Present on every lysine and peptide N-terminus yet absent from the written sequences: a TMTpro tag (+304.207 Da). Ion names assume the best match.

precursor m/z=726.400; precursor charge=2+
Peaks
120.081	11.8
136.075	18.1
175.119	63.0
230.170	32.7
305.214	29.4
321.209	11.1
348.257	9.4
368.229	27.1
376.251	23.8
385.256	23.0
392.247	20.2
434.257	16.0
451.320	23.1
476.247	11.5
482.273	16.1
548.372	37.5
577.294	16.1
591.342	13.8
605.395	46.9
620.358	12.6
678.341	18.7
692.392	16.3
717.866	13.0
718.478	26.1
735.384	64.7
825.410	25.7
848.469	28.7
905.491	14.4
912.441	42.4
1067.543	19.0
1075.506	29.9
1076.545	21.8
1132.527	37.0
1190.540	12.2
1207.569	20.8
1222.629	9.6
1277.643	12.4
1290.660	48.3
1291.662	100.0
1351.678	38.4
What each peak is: 120.08 [F immonium], 175.12 [y1], 305.21 [cleaved tag], 348.26 [a1], 368.23 [y3-NH3], 376.25 [b1], 385.26 [y3], 482.27 [y4-NH3], 591.34 [b3], 692.39 [b4], 1067.54 [b7], 1076.55 [y9]
Putative peptide: ASQTFNNPLR (confidence 99%)
Modifications: only the fixed ones
Elemental formula: C57[13C]7H103N17[15N]2O19
Calculated mass: 1450.7853 Da
Explained intensity: 26%
Cleavages seen: 5 of 9
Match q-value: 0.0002
From protein: Dynein axonemal intermediate chain 1 (Dnai1, Q8C0M8)
Order not shown by the fragments: S2-Q3, F5-N7, P8-L9

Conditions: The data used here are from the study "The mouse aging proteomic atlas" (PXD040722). Sample origin: Mus musculus. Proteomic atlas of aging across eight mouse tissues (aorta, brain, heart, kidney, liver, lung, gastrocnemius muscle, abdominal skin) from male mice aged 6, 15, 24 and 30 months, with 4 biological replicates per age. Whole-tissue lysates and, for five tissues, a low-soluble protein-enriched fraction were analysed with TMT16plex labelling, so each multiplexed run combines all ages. Sample conditions: strain: C57BL/6J; genotype: wild type; mixed in run: ages 6, 15, 24 and 30 months. Peptides were produced with trypsin as the protease. Instrument = Orbitrap Fusion Lumos.